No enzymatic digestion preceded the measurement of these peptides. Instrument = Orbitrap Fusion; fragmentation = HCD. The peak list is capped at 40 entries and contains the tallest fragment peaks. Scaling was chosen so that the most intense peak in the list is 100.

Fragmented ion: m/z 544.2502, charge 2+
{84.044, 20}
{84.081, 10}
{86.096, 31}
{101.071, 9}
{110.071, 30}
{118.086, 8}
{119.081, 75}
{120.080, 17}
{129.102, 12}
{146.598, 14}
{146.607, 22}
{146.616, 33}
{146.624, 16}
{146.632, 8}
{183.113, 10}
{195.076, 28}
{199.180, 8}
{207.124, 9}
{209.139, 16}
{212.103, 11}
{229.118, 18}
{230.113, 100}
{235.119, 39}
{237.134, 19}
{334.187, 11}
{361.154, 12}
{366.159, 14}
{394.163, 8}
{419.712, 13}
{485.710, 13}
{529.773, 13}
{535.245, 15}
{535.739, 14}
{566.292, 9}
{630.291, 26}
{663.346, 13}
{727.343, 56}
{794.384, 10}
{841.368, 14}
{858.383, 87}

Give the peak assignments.
| m/z | ion |
|---|---|
| 84.04 | imm E-H2O |
| 101.07 | imm Q |
| 110.07 | imm H |
| 118.09 | y1 |
| 207.12 | int PH-CO |
| 209.14 | int HV-CO |
| 212.10 | b2-H2O |
| 229.12 | y2-H2O |
| 230.11 | b2 |
| 235.12 | int PH |
| 237.13 | int HV |
| 334.19 | int PHV |
| 361.15 | b3 |
| 366.16 | int MPH |
| 394.16 | y3 |
| 485.71 | b8²⁺ |
| 535.25 | precursor-H2O²⁺ |
| 535.74 | precursor-NH3²⁺ |
| 566.29 | y5-CH4SO |
| 630.29 | y5 |
| 663.35 | y6-CH4SO |
| 727.34 | y6 |
| 794.38 | y7-CH4SO |
| 841.37 | b7 |
| 858.38 | y7 |

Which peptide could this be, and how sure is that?
TQMPHVM(+15.99)EV
How sure: near certain
Lower-ranked matches: none

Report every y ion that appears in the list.
y1, y3, y5, y6 and y7.

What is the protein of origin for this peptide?
Ryanodine receptor 2 (RYR2, Q92736), residues 3229 to 3237.